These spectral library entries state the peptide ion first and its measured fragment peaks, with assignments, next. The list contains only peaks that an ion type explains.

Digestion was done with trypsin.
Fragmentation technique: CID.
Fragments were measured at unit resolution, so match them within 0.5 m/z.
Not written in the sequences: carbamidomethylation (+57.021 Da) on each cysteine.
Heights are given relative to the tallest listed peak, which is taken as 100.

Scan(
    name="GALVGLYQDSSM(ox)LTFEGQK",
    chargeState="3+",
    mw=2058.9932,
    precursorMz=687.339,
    mzs=np.array([341.09,461.07,493.17,511.14,512.10,572.53,608.10,609.12,674.23,709.09,710.18,775.28,831.83,860.38,864.87,957.29]),
    intensities=np.array([20,12,11,35,14,51,34,13,20,32,16,100,11,59,12,10]),
    ion=["b4","y4","b6-H2O","b6","b6 iso1","y10^2+","y5","y5 iso1","b7","y6","y6 iso1","y13^2+","y14^2+","y15^2+","b16^2+","b18^2+ or y17-H2O^2+"]
)
Assignment confidence: 99%

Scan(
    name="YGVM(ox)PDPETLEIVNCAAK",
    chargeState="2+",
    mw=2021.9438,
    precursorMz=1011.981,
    mzs=np.array([320.06,467.02,468.01,563.03,662.07,679.05,679.93,775.09,778.94,852.35,904.11,1119.19,1120.27,1344.24,1345.31,1460.35,1461.52,1556.28,1557.28]),
    intensities=np.array([10,51,16,13,18,49,16,13,29,34,18,22,11,72,73,10,11,100,93]),
    ion=["b3","b4","b4 iso1","y5","y6","b6","b6 iso1","y7","y14^2+","y15^2+","y8","b10","b10 iso1","y12","y12 iso1","b13","b13 iso1","y14","y14 iso1"]
)
Assignment confidence: 99%

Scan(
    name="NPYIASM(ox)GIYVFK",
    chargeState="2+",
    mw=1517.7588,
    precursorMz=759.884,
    mzs=np.array([294.11,375.05,393.11,488.10,539.11,556.04,557.03,559.11,654.37,726.14,960.07,961.14,963.14,964.15,1031.26,1225.23,1226.21]),
    intensities=np.array([38,45,38,46,56,100,29,26,58,32,74,35,55,37,94,39,29]),
    ion=["y2","b3 or y3-H2O","y3","b4","y4-NH3","y4","y4 iso1","b5","y11^2+","y6","y8","y8 iso1","b9","b9 iso1","y9","b11","b11 iso1"]
)
Assignment confidence: 95%